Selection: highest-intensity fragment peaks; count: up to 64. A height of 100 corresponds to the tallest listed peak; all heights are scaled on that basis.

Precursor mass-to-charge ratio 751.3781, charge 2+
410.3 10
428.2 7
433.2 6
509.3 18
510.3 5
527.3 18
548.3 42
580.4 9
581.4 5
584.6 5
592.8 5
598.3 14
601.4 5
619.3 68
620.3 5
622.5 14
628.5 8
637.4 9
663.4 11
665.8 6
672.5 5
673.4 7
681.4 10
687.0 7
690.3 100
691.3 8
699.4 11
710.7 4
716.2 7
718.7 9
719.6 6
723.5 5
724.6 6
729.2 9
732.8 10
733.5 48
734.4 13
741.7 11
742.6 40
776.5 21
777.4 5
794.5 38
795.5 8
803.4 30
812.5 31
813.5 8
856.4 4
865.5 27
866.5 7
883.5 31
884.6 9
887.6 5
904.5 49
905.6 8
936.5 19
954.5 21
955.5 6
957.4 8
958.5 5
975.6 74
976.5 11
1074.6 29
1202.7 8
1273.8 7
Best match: EVAQVATIAAN[Deamidated]GDNK
Certainty: high
Alternative assignments: EVAQVATIAANGDN[Deamidated]K - very low
Positional isomers that this scan does not fully resolve.
Modified residues: deamidation on N11 | Measured neutral mass: 1500.742 Da | Residues the ladder does not order: G12-K15
Identified fragments for the leading candidate: y4 (433.2); y5 (548.3); y6 (619.3); y7 (690.3); y8 (803.4); y9 (904.5); y10 (975.6); y11 (1074.6); y12 (1202.7); y13 (1273.8); y13^2+ (637.4); y14^2+ (687.0); b4 (428.2); b5 (527.3); b6 (598.3); b7 (699.4); b8 (812.5); b9 (883.5); b10 (954.5); y10-18 (957.4); y12-18^2+ (592.8); y13-18^2+ (628.5); b4-18 (410.3); b5-18 (509.3); b6-18 (580.4); b7-18 (681.4); b8-18 (794.5); b9-18 (865.5); b10-18 (936.5); p-18^2+ (742.6); y6 13C (620.3); y7 13C (691.3); b8-18 13C (795.5); b8 13C (813.5); b9 13C (884.6); y9 13C (905.6); b10 13C (955.5); y10 13C (976.5)

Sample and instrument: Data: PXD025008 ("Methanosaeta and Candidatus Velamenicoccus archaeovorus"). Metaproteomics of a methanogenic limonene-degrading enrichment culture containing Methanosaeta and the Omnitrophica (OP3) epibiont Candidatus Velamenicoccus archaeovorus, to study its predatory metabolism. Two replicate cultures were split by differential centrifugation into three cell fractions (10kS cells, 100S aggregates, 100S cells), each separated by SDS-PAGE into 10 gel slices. The sample: run type: fraction series; organism: Methanosaeta and Candidatus Velamenicoccus archaeovorus (enrichment culture); material: cells; medium: methanogenic medium with limonene as carbon source; fraction: gel slice 10. Enzyme: trypsin. Instrument and fragmentation method: LTQ Orbitrap Velos, CID. MS2 resolution: low (0.5 m/z tolerance).